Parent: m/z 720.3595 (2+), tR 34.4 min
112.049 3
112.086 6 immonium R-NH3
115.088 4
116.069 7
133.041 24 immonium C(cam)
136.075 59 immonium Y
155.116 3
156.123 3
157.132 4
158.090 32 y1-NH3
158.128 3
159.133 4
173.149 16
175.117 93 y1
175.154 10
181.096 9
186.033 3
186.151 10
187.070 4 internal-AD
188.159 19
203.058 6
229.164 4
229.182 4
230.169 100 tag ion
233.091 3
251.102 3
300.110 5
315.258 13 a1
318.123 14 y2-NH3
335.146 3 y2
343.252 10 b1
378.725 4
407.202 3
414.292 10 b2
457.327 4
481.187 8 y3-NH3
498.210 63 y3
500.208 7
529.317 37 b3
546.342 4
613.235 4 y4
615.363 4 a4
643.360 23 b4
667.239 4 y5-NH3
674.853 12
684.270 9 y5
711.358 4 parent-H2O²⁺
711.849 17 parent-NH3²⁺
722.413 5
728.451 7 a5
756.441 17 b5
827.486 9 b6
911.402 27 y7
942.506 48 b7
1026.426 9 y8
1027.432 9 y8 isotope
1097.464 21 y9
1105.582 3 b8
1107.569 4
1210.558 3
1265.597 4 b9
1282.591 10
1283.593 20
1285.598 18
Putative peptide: (+229.16)-LADNIADYC(+57.02)R, 0.99
Modified residues: a TMT 6/10/11-plex tag on the N-terminus and carbamidomethylation on C9
Elemental formula: C58[13C]4H99N16[15N]O20S
Intensity explained: 76%
Backbone bonds with an ion: 9 of 9
Source protein: Uroporphyrinogen decarboxylase (HaLaN_10514, A0A699Z6C7)
Residues: 215-224
Residues whose order the peaks leave open: none

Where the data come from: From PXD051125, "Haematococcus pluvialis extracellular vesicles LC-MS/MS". Conditions of this sample: organism: Haematococcus pluvialis; material: extracellular vesicles from culture medium; treatment: high light (350 µmol/m2/s) and sodium acetate (45 mM) stress; extract: exosome protein extraction kit, tryptic peptides; method: TMT labelling, HPLC fractionation, LC-MS/MS. Protein cleavage by trypsin.